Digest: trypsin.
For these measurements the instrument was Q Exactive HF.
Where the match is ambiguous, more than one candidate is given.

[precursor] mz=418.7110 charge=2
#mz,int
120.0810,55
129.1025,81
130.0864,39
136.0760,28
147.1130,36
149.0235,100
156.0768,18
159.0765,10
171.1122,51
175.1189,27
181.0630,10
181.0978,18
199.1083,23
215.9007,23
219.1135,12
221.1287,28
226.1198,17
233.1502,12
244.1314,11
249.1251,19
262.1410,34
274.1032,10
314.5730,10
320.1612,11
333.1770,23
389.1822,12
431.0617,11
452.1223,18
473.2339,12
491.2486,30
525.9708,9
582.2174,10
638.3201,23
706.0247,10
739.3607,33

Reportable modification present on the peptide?
None to report.

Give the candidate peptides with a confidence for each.
PTFASADK
Posterior probability: 0.99

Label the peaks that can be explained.
120.0810: imm(F), 129.1025: y1-H2O, 130.0864: y1-NH3, 147.1130: y1, 159.0765: int. AS, 171.1122: a2, 181.0978: b2-H2O, 199.1083: b2, 219.1135: int. FA, 221.1287: int. TF-CO, 244.1314: y2-H2O, 249.1251: int. TF, 262.1410: y2, 274.1032: int. SAD, 320.1612: int. TFA, 333.1770: y3, 473.2339: y5-H2O, 491.2486: y5, 638.3201: y6, 739.3607: y7

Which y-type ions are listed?
y1, y2, y3, y5, y6 and y7.

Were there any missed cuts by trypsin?
No missed cleavages.

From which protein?
Class I hydrophobin B (rodB, E9QT94, Aspergillus fumigatus), residues 25 to 32; it is shared, with other genes numbering 2.

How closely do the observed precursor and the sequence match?
Theoretical m/z 418.7111; mass error -0.2 ppm.